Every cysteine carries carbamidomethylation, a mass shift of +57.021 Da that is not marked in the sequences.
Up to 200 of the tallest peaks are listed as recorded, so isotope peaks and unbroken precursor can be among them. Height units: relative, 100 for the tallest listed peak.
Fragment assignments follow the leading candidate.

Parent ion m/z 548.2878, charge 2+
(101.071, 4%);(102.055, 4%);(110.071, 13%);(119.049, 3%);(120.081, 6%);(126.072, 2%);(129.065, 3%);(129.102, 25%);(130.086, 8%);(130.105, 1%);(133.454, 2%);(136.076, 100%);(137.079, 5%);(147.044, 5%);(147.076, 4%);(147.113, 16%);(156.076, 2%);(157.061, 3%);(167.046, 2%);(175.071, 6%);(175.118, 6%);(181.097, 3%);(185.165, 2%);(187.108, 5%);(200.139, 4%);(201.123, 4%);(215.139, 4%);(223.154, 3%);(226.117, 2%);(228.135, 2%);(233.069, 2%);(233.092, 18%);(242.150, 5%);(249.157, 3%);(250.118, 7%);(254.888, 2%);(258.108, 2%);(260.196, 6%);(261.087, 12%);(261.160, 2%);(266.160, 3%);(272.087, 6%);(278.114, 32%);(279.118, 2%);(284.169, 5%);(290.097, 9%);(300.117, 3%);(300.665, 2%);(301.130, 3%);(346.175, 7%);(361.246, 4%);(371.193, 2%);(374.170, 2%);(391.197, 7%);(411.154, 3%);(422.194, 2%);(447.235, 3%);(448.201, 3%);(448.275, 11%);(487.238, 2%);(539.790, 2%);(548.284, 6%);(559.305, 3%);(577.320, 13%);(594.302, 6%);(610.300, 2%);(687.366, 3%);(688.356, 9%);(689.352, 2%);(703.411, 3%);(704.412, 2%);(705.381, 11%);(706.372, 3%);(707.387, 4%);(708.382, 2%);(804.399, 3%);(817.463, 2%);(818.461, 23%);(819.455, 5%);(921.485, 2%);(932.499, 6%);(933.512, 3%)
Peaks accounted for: 147.11: y1 +K; 260.20: y2 +L; 361.25: y3 +T; 448.28: y4 +S; 577.32: y5 +E; 705.38: y6 +Q; 818.46: y7 +L; 932.50: y8 +N; 278.11: b2 +YN; 391.20: b3 +L; 129.10: y1-H2O; 130.09: y1-NH3; 559.31: y5-H2O; 687.37: y6-H2O; 688.36: y6-NH3; 261.09: b2-NH3; 374.17: b3-NH3; 250.12: a2; 548.28: prec++; 200.14: internal NL-CO; 215.14: internal TL; 228.14: internal NL; 242.15: internal LQ; 258.11: internal QE; 371.19: internal LQE; 101.07: Imm-Q; 102.06: Imm-E; 136.08: Imm-Y; 130.11: y1-H2O iso1; 137.08: Imm-Y iso1; 279.12: b2 iso1
Putative IDs:
1. YNLQESTLK (near certain, 99%)
Molecular formula: C48H78N12O17 | Calculated mass: 1094.5608 Da | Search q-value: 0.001 | Species: Anncaliia algerae | Observed mass: 1094.561 Da | Order not shown by the fragments: none

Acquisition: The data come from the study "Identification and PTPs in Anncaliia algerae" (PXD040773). Sample from Anncaliia algerae. Conditions of this sample: material: purified polar tubes from germinated spores; extract: 2.5% SDS extract. Protease used: trypsin. The measurements used Q Exactive HF as the mass spectrometer and HCD for fragmentation.